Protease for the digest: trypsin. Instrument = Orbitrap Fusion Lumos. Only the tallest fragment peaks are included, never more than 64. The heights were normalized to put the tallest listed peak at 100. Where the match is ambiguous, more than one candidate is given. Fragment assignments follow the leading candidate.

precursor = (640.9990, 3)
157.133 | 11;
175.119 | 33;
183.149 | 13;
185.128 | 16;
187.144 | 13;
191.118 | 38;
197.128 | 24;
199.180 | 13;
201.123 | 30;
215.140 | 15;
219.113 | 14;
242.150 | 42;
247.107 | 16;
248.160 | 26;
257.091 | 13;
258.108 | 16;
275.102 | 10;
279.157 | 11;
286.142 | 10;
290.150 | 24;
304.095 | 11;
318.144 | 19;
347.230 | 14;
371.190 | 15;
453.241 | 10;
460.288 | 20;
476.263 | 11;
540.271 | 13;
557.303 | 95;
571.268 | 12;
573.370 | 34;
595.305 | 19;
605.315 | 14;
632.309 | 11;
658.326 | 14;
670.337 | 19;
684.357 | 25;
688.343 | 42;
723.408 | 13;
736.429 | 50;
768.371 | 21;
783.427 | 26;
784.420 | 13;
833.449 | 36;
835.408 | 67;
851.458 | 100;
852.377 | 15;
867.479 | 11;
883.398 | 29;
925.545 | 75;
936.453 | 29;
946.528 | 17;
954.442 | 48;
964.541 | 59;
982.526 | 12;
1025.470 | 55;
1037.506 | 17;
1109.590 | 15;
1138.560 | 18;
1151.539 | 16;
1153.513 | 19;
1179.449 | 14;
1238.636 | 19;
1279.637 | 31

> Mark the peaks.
{"248.160": "y2 +TK", "347.230": "y3 +V", "476.263": "y4 +E", "605.315": "y5 +E", "768.371": "y6 +Y", "883.398": "y7 +D", "954.442": "y8 +A", "1025.470": "y9 +A", "1138.560": "y10 +I", "371.190": "b3 +IEQ", "684.357": "b6 +ELA", "783.427": "b7 +V", "595.305": "b5-H2O", "215.140": "a2", "258.108": "AAD internal"}

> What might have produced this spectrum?
IEQELAVIAADYEEVTK, probability 98%
Likely co-fragmented peptide: LQIDGMINTTFMPGVER, 3+, precursor 641.32. Ions: y1 175.119, b2 242.150, y5 557.303, b6 658.326, y6 688.343, y7 835.408, y8 936.453, y9 1037.506